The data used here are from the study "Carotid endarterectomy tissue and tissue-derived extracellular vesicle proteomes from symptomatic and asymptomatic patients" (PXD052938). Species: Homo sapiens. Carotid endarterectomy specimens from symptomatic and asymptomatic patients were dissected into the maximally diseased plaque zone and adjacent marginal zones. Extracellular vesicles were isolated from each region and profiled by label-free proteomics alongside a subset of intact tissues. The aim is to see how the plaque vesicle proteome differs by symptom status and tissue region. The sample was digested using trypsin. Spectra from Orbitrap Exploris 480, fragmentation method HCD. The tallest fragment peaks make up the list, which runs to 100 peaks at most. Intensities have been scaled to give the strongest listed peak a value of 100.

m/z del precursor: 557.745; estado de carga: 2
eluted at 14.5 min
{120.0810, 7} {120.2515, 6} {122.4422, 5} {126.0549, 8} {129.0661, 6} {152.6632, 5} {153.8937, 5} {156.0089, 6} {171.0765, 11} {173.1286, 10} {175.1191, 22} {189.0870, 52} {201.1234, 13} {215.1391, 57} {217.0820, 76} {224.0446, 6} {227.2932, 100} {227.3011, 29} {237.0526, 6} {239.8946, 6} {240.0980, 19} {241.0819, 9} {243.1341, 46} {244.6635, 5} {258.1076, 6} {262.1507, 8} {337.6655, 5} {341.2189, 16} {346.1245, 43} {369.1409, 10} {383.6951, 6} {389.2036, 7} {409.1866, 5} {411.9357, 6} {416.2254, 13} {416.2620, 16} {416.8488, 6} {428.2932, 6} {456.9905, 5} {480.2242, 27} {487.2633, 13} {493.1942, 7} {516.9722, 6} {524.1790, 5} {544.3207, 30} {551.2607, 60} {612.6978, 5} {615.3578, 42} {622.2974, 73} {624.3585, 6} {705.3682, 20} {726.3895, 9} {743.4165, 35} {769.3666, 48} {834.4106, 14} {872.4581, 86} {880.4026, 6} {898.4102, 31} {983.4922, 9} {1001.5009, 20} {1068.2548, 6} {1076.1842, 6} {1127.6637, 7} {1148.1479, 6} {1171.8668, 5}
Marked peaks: y1 +R = 175.1191, y2 +S = 262.1507, y3 +M(ox) = 409.1866, y4 +A = 480.2242, y5 +A = 551.2607, y6 +A = 622.2974, y7 +F = 769.3666, y8 +E = 898.4102, b2 +SE = 217.0820, b3 +E = 346.1245, b4 +F = 493.1942, y4-CH4SO = 416.2254, y5-CH4SO = 487.2633, y7-CH4SO = 705.3682, y8-CH4SO = 834.4106, y8-H2O = 880.4026, a2 = 189.0870, imm(F) = 120.0810
Likeliest peptide: SEEFAAAM(ox)SR (0.99)
Chemical formula: C45H71N13O18S
Protein: Apolipoprotein B-100 (APOB, P04114)
Position in protein: 119-128
Taxon: Homo sapiens
Peptide ends: one end was not made by the enzyme
Order taken from the database: S1-E2